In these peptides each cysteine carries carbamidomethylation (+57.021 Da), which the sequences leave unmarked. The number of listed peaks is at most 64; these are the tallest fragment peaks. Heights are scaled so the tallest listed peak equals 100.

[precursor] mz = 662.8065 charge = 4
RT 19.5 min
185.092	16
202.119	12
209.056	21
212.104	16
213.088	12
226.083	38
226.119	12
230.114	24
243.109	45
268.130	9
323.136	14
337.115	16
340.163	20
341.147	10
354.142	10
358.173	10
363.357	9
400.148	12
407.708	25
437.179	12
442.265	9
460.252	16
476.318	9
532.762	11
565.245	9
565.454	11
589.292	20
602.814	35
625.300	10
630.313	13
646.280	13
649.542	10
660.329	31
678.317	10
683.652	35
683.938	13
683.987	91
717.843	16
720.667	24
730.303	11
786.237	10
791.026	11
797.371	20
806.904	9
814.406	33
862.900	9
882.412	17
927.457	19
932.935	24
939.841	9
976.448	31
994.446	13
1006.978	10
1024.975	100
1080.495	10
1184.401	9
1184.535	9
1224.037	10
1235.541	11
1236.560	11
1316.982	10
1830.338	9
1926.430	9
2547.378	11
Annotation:
internal PS 185.092
internal QT-CO 202.119
internal QT-H2O 212.104
b2-NH3 226.083
internal QP 226.119
internal QT 230.114
b2 243.109
internal QQT-H2O 340.163
b3-NH3 354.142
internal QQT 358.173
y7²⁺ 407.708
y4 460.252
y5 589.292
y10²⁺ 602.814
y11²⁺ 660.329
y18³⁺ 683.652
y12²⁺ 717.843
y7 814.406
y15²⁺ 882.412
y16²⁺ 932.935
y17²⁺ 976.448
y18²⁺ 1024.975
y19-NH3²⁺ 1080.495
Possible sequences:
#1 NQQTQPSTSNQDDRPHPQESPTR | 99%
Molecular formula: C105H166N38O43
Theoretical neutral mass: 2647.1971 Da
Share of listed intensity explained: 52%
Bond coverage: 11 of 22
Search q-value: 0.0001
Taxon: Sparus aurata
Observed mass: 2647.197 Da
Residues the ladder does not order: N1-Q2, Q3-Q5, S9-Q11, R14-H16, P17-Q18, S20-R23

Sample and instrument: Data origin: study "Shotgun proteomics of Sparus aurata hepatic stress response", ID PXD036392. Biological source: Sparus aurata. Sample conditions: material: liver; trial: overcrowding; time: 54 days. The proteins were cleaved with trypsin. The mass spectrometer used for acquisition was Q Exactive.